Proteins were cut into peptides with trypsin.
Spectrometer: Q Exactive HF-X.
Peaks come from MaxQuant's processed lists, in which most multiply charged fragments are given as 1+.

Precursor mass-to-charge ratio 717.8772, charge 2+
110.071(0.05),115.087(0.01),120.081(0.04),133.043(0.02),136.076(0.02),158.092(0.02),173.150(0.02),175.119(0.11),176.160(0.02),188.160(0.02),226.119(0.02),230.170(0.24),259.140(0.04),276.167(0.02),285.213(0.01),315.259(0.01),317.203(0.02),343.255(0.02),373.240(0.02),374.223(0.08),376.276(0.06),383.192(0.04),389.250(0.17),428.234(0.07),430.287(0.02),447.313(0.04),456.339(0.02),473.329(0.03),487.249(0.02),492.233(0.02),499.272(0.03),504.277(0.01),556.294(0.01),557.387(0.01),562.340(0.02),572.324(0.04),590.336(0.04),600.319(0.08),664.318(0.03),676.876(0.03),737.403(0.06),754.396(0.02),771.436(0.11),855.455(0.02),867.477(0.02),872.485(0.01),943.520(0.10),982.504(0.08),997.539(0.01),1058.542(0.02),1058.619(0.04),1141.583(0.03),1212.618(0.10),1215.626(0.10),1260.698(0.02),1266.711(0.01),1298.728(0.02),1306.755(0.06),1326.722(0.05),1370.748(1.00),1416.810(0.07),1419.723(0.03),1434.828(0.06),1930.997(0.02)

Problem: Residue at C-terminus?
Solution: Arginine (R).

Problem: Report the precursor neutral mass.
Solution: With 1.00728 as the proton mass, (m/z − 1.00728) × 2 = 1433.740 Da.

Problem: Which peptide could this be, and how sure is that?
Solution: (tmt)-M(ox)DATPGIDLTR
Estimated probability: 0.99

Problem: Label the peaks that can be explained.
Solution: y1-NH3 at 158.092, y1 at 175.119, whole tag at 230.170, y2-NH3 at 259.140, y2 at 276.167, internal PGID at 383.192, y3 at 389.250, y8-NH3²⁺ at 428.234, y4-NH3 at 487.249, b2 at 492.233, b3-CH4SO at 499.272, y4 at 504.277, b4-CH4SO at 600.319, b4 at 664.318, b6-CH4SO at 754.396, y7 at 771.436, y8-NH3 at 855.455, b7-CH4SO at 867.477, y8 at 872.485, y9 at 943.520, b8-CH4SO at 982.504, y10 at 1058.542, b9-H2O at 1141.583

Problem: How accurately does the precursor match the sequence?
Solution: The mass error is +0.8 ppm, as the calculated m/z is 717.8766.